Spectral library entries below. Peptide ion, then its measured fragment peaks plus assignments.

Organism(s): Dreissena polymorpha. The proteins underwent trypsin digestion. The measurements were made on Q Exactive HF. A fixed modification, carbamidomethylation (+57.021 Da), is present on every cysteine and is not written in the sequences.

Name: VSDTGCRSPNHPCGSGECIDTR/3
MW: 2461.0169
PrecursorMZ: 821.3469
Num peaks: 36
175.119 8 y1
186.076 10
204.086 13
230.094 11 internal-PC-CO
232.140 2
258.090 5 internal-PC
259.139 4 y2-NH3
276.166 100 y2
402.147 3
592.267 12
606.262 10 b11++
626.257 15 y11++
657.220 2
664.303 8 y5
721.301 3
757.286 3
773.343 3
776.336 3 b7
793.338 3
850.372 9 y7
851.362 2
863.357 2 b8
910.385 8
911.404 3
937.396 4 y8
976.346 13
977.365 5
994.427 28 y9
1074.462 25 b10
1093.935 7 b20++
1154.449 17 y10
1182.481 3
1183.527 22 a11
1194.499 10 b11-NH3
1211.521 41 b11
1251.512 35 y11
Certainty: 99%

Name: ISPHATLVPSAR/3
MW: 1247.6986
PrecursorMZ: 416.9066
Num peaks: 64
101.071 6
104.053 20
110.072 42 imm H
120.081 42
127.087 65
129.102 55
130.086 18
136.076 16
143.118 6
147.113 32
155.080 4
157.133 5
158.092 5 y1-NH3
173.129 13 a2
175.091 31
175.119 60 y1
183.112 9 b2-H2O
185.165 100
186.123 6
201.124 28 b2
204.134 16
209.104 5
213.160 15
214.397 16
214.420 6
215.624 22 y4++
218.151 4
229.118 17
235.119 18
251.122 5
270.108 4
281.161 4
298.138 5
305.185 23
322.187 14
331.186 6
333.188 18 y3
345.976 4
346.972 5
364.689 22
401.269 5
404.251 8
413.216 6 y4-NH3
430.240 90 y4
450.284 7
476.265 8 y9++
493.288 15
505.298 13
560.334 5
561.319 8
578.339 44
587.292 5
589.310 12 b6-H2O
591.309 14
604.330 30
607.315 7 b6
621.346 81
677.407 12
702.392 7 b7-H2O
719.393 33
720.409 28 b7
728.372 4
743.439 5 y7
814.474 12 y8
Certainty: 99%